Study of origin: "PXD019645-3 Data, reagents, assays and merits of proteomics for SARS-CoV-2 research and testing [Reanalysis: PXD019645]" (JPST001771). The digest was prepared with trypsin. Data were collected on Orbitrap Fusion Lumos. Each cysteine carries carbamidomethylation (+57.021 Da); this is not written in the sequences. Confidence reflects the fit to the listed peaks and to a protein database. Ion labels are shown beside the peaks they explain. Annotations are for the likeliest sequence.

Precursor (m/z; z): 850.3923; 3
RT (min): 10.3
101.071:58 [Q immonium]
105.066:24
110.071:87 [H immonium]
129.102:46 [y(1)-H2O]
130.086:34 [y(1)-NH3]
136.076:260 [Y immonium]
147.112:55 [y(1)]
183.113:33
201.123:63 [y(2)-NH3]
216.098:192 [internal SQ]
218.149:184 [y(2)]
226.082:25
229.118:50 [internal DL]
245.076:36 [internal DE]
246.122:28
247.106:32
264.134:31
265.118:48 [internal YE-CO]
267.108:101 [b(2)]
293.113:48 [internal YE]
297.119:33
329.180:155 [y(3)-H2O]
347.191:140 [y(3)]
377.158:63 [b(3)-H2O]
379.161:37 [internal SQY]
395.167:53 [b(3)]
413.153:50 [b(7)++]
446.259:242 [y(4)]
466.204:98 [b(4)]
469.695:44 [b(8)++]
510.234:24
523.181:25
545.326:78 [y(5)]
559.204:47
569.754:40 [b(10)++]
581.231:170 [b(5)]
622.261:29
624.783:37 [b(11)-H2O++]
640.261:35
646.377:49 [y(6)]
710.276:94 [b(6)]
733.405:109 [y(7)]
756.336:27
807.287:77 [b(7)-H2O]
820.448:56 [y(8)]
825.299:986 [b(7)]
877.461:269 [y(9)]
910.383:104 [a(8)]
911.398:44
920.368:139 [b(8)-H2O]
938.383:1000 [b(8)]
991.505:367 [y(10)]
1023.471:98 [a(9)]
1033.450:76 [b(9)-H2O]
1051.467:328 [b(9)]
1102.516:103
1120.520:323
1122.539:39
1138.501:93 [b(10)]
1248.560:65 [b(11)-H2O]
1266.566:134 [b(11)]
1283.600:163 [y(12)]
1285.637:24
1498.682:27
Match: HEQADEDLLSQYENGSSTVVEAK
Probability: 99%
Chemical formula: C106H165N29O44
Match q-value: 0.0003
Residues whose order the peaks leave open: H1-E2, Y12-E13